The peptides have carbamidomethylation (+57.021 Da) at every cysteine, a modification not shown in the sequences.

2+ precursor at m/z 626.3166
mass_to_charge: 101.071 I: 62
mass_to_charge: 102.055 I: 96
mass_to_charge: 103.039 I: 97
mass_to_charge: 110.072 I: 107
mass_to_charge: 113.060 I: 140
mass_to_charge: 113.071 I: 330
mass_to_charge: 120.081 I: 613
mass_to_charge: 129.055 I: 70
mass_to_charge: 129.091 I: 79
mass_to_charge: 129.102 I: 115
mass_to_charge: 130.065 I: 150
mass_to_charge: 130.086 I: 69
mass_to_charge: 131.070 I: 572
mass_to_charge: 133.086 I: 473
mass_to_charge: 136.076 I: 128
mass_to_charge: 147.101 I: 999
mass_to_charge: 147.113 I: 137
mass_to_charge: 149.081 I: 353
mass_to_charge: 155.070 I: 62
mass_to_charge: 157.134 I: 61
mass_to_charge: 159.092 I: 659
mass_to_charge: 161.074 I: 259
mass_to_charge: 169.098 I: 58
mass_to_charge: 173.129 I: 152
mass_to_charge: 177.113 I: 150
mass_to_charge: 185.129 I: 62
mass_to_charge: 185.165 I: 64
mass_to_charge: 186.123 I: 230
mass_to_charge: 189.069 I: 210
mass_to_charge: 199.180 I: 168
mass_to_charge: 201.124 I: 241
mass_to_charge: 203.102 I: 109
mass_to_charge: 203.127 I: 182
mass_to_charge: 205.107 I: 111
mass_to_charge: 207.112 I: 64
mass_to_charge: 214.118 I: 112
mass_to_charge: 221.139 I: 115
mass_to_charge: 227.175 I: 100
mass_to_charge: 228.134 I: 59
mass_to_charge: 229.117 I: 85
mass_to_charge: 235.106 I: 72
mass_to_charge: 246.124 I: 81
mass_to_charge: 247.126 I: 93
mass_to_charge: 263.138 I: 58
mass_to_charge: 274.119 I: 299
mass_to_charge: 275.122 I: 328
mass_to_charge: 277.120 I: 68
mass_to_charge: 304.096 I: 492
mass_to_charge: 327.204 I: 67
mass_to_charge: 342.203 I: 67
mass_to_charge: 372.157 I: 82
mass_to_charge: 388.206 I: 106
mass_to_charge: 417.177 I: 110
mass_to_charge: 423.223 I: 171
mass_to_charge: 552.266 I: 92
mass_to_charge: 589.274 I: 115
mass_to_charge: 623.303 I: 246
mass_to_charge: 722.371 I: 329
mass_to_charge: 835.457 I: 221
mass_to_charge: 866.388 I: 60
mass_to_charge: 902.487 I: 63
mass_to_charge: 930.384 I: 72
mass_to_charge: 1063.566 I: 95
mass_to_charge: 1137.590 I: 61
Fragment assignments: y1 at 147.11, y3 at 423.22, y4 at 552.27, y5 at 623.30, y6 at 722.37, y7 at 835.46, y9 at 1063.57, b2 at 189.07, b3 at 304.10, b4 at 417.18, y1-18 at 129.10, y1-17 at 130.09, a2 at 161.07, int DLL at 342.20, E immonium at 102.06, F immonium at 120.08
First choice: GMDLLVAEFEK [99%]
Calculated mass: 1250.6217 Da; Share of listed intensity explained: 29%; Bonds covered: 8 of 10; Residues the ladder does not order: G1-M2, F9-E10

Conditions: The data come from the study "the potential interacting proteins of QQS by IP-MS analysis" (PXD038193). The sample comes from Arabidopsis thaliana. The sample: material: anthers; time: flower stage 12-15; genotype: QQS overexpression (35S:QQS-GFP); extract: anti-GFP immunoprecipitation. enzyme=trypsin. The peptide ions were fragmented by HCD; the mass spectrometer was LTQ.